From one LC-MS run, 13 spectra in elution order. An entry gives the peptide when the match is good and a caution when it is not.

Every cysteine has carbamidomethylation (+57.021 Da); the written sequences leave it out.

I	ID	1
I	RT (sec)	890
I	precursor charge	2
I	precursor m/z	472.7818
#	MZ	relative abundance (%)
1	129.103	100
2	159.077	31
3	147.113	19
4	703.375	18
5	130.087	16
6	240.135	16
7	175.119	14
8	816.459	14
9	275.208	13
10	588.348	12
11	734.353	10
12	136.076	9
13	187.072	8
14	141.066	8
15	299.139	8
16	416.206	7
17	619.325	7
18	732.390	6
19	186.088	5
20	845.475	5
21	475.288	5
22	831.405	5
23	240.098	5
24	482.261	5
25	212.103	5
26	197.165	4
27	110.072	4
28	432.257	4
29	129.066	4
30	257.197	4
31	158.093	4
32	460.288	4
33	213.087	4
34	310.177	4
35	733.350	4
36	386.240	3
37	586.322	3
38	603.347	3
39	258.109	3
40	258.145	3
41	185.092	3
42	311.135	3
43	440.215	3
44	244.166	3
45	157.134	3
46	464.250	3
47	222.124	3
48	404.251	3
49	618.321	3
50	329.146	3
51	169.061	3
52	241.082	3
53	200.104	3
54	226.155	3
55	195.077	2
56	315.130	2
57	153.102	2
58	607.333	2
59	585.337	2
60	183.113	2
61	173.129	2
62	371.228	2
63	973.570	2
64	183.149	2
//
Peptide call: KLDQTIAR 0.90
Calculated monoisotopic mass: 943.5451 Da; Matched intensity: 15%
Interpreted peaks:
y1-NH3 158.093
y1 175.119
y4 460.288
b5 586.322
y5 588.348
y6 703.375
y7 816.459
Looks chimeric with: DAQEKLEQAEKK (3+), giving y1 147.113, b2 187.072, y2 275.208, b3 315.130, y3 404.251, y4 475.288, y5 603.347, y6 732.390, y7 845.475, y8 973.570

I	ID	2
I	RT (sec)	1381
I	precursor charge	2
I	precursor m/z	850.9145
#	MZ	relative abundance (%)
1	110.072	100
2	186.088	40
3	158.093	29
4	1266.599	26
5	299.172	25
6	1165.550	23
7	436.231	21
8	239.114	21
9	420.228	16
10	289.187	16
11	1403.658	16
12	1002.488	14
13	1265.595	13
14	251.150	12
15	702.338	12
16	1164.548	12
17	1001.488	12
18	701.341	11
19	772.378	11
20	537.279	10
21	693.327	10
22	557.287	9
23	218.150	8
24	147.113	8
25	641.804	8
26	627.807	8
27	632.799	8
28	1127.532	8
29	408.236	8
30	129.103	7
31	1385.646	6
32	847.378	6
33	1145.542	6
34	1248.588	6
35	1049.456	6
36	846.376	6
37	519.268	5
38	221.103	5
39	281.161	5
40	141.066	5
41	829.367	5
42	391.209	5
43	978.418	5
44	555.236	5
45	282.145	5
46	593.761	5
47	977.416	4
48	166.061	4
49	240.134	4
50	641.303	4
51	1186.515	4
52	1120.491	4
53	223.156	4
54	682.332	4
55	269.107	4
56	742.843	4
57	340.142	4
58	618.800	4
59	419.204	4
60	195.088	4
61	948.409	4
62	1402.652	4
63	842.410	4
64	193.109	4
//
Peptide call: NAIHTYTQAGSHMAAK 0.99
Calculated monoisotopic mass: 1699.8100 Da; Matched intensity: 66%
Interpreted peaks:
imm H 110.072
y1-H2O 129.103
y1 147.113
a2 158.093
b2 186.088
y2 218.150
internal HT-H2O 221.103
internal IH-CO 223.156
internal HT 239.114
internal IH 251.150
internal HM 269.107
b3-H2O 281.161
b3-NH3 282.145
y3 289.187
b3 299.172
internal HMA 340.142
a4 408.236
b4-NH3 419.204
y4 420.228
b4 436.231
b5-H2O 519.268
b5 537.279
y5 557.287
b12 2+ 641.303
b6-H2O 682.332
y7 701.341
y8 772.378
y10 1001.488
y10 isotope 1002.488
y11 1164.548
y12 1265.595
y13 1402.652

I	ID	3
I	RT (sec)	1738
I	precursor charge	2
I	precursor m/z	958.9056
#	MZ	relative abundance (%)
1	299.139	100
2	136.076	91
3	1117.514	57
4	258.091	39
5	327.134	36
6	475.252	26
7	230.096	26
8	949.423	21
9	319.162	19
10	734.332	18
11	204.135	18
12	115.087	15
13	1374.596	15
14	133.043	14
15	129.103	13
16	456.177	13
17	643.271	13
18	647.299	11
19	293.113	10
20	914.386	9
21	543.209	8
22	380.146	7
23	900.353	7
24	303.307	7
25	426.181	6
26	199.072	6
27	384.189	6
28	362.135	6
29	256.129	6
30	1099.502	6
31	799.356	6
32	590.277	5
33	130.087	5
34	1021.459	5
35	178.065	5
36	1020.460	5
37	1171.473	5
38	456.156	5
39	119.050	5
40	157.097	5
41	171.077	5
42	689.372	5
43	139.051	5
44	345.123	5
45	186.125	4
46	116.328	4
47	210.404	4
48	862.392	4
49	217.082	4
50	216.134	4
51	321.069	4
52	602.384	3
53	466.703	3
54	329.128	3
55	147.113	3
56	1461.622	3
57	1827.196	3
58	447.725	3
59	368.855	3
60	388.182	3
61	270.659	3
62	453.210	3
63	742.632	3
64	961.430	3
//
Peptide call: YYESPCPASQSGDGVDGK 0.99
Calculated monoisotopic mass: 1915.7894 Da; Matched intensity: 83%
Interpreted peaks:
y1-H2O 129.103
y1-NH3 130.087
imm C(cam) 133.043
imm Y 136.076
y1 147.113
internal GV 157.097
y2-H2O 186.125
internal ES-H2O 199.072
y2 204.135
internal ES 217.082
internal PC-CO 230.096
internal PAS 256.129
internal PC 258.091
internal YE 293.113
a2 299.139
y3 319.162
b2 327.134
internal CPA 329.128
internal SPC 345.123
internal YES-H2O 362.135
internal YES 380.146
internal PASQ 384.189
internal PCPA 426.181
b3 456.177
y10-NH3 2+ 466.703
y5 475.252
b4 543.209
y6 590.277
y7 647.299
y8 734.332
y9 862.392
y10 949.423
y11 1020.460
y11 isotope 1021.459
y12-H2O 1099.502
y12 1117.514
y14 1374.596
y15 1461.622

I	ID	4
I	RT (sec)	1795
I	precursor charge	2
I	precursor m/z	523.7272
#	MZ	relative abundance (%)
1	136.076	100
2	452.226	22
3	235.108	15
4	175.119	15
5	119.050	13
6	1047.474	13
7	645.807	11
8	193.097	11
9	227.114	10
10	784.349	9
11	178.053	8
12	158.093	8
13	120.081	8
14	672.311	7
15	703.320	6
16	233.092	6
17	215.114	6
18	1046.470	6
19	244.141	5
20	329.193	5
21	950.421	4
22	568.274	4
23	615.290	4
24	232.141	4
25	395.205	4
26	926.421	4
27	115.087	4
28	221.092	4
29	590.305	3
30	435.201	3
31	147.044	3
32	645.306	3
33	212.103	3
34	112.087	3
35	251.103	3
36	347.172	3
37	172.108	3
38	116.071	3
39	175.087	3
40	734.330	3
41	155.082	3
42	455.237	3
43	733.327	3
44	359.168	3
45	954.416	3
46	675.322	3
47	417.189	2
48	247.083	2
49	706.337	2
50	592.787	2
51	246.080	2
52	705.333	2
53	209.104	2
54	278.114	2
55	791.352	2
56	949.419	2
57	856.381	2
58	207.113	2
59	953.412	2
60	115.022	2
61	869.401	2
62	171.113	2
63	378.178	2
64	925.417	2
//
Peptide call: DFSETYER 0.90
Calculated monoisotopic mass: 1045.4353 Da; Matched intensity: 40%
Interpreted peaks:
imm R-NH3 112.087
imm F 120.081
imm Y 136.076
y1-NH3 158.093
y1 175.119
a2 235.108
y4 568.274
y6 784.349

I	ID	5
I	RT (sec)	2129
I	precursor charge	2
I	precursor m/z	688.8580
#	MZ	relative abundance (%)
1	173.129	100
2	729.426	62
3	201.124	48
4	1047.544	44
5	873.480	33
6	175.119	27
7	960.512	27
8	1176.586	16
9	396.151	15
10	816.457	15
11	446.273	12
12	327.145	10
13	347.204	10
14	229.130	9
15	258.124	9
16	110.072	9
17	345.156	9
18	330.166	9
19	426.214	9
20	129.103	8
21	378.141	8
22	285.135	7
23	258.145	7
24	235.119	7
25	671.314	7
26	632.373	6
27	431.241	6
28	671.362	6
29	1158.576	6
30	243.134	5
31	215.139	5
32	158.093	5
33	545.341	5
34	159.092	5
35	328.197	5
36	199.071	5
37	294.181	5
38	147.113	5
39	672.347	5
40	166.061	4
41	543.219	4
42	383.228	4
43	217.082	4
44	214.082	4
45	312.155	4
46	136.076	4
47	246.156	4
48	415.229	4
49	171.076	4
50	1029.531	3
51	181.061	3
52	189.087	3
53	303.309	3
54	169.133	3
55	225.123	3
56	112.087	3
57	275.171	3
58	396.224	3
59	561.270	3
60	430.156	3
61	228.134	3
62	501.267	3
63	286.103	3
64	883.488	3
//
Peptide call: SLESSGSPSVVTAR 0.99
Calculated monoisotopic mass: 1375.6943 Da; Matched intensity: 71%
Interpreted peaks:
imm R-NH3 112.087
y1-NH3 158.093
a2 173.129
y1 175.119
internal ES-CO 189.087
internal ES-H2O 199.071
b2 201.124
internal LE-CO 215.139
internal ES 217.082
internal LE-H2O 225.123
y2-NH3 229.130
internal LE 243.134
y2 246.156
b3-H2O 312.155
b3 330.166
y3 347.204
internal PSVV 383.228
y4 446.273
y5 545.341
y6 632.373
y7 729.426
y8 816.457
y9 873.480
y10 960.512
y11-H2O 1029.531
y11 1047.544
y12-H2O 1158.576
y12 1176.586

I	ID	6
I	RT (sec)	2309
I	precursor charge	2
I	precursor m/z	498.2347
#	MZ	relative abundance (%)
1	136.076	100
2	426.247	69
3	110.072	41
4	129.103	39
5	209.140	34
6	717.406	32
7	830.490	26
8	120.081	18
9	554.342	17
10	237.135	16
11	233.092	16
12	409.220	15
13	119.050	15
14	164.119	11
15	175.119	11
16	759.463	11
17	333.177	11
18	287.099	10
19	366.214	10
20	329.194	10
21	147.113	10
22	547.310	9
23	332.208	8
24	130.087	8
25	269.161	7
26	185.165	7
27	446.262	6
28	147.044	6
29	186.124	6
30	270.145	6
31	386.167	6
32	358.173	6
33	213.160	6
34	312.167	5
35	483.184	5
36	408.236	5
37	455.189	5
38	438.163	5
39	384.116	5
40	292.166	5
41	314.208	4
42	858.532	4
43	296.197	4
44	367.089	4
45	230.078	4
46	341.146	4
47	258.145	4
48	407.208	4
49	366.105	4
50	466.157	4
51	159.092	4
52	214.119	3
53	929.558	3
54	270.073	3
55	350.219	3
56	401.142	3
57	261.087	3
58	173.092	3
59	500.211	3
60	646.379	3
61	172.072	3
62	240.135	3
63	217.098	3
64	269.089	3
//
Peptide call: FNAENSWK 0.60
Interpreted peaks:
imm F 120.081
y1-H2O 129.103
y1-NH3 130.087
y1 147.113
imm W 159.092
Looks chimeric with: HVLVTLGEK (2+), giving b2 237.135, y3 333.177, b3 350.219, y4 446.262, y5 547.310, y6 646.379, y7 759.463, y8 858.532

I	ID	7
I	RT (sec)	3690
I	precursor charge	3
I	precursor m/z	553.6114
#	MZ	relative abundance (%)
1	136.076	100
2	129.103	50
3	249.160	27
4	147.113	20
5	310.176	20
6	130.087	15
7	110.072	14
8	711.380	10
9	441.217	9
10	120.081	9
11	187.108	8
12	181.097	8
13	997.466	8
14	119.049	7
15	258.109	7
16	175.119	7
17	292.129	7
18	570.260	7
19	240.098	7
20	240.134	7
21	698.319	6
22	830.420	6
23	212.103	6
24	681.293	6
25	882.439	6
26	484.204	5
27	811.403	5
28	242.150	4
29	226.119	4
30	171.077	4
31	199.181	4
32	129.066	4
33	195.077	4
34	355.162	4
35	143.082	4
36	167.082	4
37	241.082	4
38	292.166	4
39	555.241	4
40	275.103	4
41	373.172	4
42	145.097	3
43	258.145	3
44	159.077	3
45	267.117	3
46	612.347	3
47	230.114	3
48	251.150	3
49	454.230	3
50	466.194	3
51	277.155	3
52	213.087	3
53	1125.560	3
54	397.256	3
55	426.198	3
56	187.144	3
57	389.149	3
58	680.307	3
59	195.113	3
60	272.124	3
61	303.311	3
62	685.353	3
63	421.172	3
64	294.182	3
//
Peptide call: LYQEKDALQEMYK 0.99
Calculated monoisotopic mass: 1657.8022 Da; Matched intensity: 67%
Interpreted peaks:
y1-H2O 129.103
y1-NH3 130.087
imm Y 136.076
y1 147.113
internal QE-CO 230.114
internal QE-H2O 240.098
internal EK-H2O 240.134
internal LQ 242.150
a2 249.160
internal QE 258.109
internal EK 258.145
b2 277.155
internal YQ 292.129
y2-H2O 292.166
y2 310.176
internal EKD-H2O 355.162
internal EKD 373.172
internal QEM 389.149
internal YQE 421.172
y3 441.217
y4 570.260
y5-H2O 680.307
y5-NH3 681.293
y5 698.319
y6 811.403
y7 882.439
y8 997.466
y9 1125.560

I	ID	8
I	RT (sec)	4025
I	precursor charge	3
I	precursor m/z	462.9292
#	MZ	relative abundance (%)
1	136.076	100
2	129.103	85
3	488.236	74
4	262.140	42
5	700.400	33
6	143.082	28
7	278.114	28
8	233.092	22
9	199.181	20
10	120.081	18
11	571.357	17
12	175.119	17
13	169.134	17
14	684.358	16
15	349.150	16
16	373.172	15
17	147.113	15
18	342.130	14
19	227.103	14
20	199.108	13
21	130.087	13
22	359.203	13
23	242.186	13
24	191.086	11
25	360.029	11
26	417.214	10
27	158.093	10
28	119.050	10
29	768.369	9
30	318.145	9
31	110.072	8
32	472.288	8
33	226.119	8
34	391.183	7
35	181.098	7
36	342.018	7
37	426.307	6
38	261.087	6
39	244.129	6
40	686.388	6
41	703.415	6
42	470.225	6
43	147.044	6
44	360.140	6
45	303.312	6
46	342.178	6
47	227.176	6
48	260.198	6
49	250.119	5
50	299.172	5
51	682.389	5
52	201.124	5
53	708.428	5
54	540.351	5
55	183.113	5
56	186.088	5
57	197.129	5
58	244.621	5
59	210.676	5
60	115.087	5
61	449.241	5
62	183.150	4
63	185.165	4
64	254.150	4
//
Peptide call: YNALKIPVPEDK 0.99
Calculated monoisotopic mass: 1385.7555 Da; Matched intensity: 61%
Interpreted peaks:
y1-H2O 129.103
y1-NH3 130.087
imm Y 136.076
y1 147.113
internal NA-CO 158.093
internal PV-CO 169.134
internal NA 186.088
internal PV 197.129
internal PE-CO 199.108
internal PE 227.103
internal LK 242.186
y2-H2O 244.129
y4 2+ 244.621
a2 250.119
b2-NH3 261.087
y2 262.140
b2 278.114
internal NAL 299.172
internal PED 342.130
b3 349.150
y3-H2O 373.172
y3 391.183
internal ALKI 426.307
y4-H2O 470.225
y4 488.236
y6 684.358
b6-NH3 686.388
b6 703.415

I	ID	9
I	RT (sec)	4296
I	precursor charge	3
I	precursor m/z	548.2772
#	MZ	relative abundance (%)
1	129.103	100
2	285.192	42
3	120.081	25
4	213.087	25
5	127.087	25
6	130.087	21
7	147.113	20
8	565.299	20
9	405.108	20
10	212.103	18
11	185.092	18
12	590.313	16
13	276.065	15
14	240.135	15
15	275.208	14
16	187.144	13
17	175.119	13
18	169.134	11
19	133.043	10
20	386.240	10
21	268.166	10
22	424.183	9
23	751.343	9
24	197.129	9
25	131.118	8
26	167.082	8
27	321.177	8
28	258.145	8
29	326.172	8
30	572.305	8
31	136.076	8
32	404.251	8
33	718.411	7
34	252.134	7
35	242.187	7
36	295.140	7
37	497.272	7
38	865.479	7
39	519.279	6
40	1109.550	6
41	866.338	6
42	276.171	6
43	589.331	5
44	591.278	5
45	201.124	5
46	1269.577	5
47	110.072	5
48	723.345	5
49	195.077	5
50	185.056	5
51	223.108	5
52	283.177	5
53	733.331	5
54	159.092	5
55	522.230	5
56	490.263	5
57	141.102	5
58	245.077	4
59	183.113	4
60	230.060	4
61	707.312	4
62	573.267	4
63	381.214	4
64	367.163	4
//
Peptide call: SYRDQTIVDPFSSK 0.90
Calculated monoisotopic mass: 1641.7999 Da; Matched intensity: 34%
Interpreted peaks:
imm F 120.081
y1-H2O 129.103
y1-NH3 130.087
imm Y 136.076
y1 147.113
a2 223.108
y3 321.177
b6-H2O 2+ 367.163
y9 2+ 497.272
b4 522.230
y5 565.299
a6 723.345
b6-H2O 733.331
b6 751.343

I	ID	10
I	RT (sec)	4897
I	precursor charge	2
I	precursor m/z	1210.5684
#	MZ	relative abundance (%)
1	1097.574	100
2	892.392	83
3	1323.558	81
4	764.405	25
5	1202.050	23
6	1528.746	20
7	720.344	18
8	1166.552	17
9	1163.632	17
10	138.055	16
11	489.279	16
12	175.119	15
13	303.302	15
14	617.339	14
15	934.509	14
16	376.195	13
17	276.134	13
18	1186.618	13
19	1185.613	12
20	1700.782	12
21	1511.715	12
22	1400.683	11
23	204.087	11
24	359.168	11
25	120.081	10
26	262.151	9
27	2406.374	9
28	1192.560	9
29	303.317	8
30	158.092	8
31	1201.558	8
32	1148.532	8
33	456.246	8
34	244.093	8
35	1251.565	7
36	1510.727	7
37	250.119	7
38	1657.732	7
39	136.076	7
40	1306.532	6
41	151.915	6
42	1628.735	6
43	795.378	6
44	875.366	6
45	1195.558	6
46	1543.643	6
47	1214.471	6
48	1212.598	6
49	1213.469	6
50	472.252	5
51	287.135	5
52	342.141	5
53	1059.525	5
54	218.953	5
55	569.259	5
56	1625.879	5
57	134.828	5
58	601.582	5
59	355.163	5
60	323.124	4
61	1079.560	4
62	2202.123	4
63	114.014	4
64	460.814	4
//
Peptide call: ATNYNRGDQSTDYGIFQINSR 0.99
Calculated monoisotopic mass: 2419.1153 Da; Matched intensity: 69%
Interpreted peaks:
imm F 120.081
imm Y 136.076
y1-NH3 158.092
y1 175.119
internal DQ 244.093
y2 262.151
internal FQ 276.134
b3 287.135
y3-NH3 359.168
y3 376.195
y4-NH3 472.252
y4 489.279
y5 617.339
b6 720.344
y6 764.405
b8-NH3 875.366
b8 892.392
y8 934.509
y9-H2O 1079.560
y9 1097.574
p-H2O 2+ 1201.558
p-NH3 2+ 1202.050
y10 1212.598
b12-NH3 1306.532
b12 1323.558
y12 1400.683
y13-H2O 1510.727
y13-NH3 1511.715
y13 1528.746
b14 1543.643
y15 1700.782

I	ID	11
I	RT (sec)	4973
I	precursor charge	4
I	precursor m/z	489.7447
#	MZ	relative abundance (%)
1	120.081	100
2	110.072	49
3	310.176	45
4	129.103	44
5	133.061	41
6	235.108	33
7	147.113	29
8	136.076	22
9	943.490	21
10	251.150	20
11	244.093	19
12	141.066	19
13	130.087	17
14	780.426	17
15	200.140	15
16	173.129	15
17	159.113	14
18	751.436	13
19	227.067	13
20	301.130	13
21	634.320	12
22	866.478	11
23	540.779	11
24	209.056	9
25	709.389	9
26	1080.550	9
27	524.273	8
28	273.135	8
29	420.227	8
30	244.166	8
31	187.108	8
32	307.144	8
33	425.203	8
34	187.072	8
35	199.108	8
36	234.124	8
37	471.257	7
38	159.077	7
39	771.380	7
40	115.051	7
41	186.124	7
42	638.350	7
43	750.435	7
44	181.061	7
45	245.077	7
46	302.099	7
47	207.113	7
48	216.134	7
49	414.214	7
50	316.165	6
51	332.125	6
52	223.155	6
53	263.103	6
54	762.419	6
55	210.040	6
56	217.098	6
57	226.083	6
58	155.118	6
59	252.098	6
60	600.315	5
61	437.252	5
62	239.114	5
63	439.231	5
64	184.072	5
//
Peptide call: DQADFSVLHYAGKVDYK 0.99
Calculated monoisotopic mass: 1954.9425 Da; Matched intensity: 68%
Interpreted peaks:
imm H 110.072
imm F 120.081
y1-H2O 129.103
y1-NH3 130.087
imm Y 136.076
y1 147.113
internal AD-CO 159.077
internal SV-CO 159.113
internal GK 186.124
internal AD 187.072
internal SV 187.108
internal FS-CO 207.113
internal FS-H2O 217.098
internal LH-CO 223.155
b2-H2O 226.083
b2-NH3 227.067
internal FS 235.108
b2 244.093
internal LH 251.150
internal DF 263.103
internal HY-CO 273.135
internal HY 301.130
y2 310.176
internal LHY 414.214
internal YAGK 420.227
y3 425.203
internal SVLH 437.252
y4 524.273
y9 2+ 540.779
y6 709.389
y7-H2O 762.419
y7 780.426
y8 943.490
y9 1080.550

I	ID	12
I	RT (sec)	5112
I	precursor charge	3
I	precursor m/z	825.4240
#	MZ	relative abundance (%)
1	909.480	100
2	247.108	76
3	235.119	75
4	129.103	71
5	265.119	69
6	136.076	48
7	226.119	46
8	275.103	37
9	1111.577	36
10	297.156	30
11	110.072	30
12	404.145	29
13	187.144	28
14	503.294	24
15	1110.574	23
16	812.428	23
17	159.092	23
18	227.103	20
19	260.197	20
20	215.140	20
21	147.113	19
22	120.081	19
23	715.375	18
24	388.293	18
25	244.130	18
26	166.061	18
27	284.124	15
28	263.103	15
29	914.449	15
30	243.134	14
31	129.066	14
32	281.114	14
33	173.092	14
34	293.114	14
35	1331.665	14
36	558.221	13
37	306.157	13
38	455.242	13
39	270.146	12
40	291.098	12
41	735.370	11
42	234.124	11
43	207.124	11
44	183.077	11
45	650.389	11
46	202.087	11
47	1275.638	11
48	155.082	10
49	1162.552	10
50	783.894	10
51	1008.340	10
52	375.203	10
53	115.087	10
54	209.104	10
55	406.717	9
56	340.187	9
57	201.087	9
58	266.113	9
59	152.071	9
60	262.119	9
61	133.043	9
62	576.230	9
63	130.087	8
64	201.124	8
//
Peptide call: AAQTQQVDLQPQAWPPPDTQVR 0.55
Interpreted peaks:
a2 115.087
imm W 159.092
y7 2+ 406.717
y8 2+ 455.242
y4 503.294
y6 715.375
y19 3+ 735.370
y7 812.428
y8 909.480

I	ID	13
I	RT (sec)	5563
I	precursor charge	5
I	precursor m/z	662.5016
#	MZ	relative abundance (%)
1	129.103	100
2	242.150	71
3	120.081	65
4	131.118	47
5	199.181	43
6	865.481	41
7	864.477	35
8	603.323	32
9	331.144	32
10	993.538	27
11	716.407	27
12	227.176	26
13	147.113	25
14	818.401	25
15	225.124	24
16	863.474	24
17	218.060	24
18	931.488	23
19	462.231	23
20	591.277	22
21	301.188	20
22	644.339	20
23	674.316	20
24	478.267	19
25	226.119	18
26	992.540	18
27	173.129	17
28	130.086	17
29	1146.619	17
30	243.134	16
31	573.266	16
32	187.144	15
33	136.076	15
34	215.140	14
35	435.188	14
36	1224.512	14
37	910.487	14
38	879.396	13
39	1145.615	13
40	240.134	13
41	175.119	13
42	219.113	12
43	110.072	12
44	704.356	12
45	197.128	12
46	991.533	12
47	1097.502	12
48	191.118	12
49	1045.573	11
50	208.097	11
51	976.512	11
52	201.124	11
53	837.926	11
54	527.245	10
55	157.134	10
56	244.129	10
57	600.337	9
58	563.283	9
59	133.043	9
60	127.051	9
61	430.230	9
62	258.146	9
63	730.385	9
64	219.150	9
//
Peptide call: TVMENFVAFVDKCCAADDKEACFAVEGPK 0.60
Interpreted peaks:
imm F 120.081
y1-H2O 129.103
y1-NH3 130.086
imm C(cam) 133.043
y1 147.113
a2 173.129
b2 201.124
y3 301.188
y4 430.230
y6 600.337
y7-NH3 730.385
Looks chimeric with: CGLQFLGNVASR (2+), giving y1 175.119, b2 218.060, b3 331.144, y6 603.323, y7 716.407, y8 863.474, y9 991.533

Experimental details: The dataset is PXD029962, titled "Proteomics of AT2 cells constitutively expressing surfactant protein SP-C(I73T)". This one is from Mus musculus. Recorded for this sample: strain: C57BL/6J; material: isolated lung alveolar type 2 cells; genotype: Sftpc I73T knock-in with Emc3 deletion in AT2 cells (I73T/CreERT;Emc3 flox/flox). Proteins were digested with trypsin. MS2 spectra: HCD, acquired on Q Exactive HF.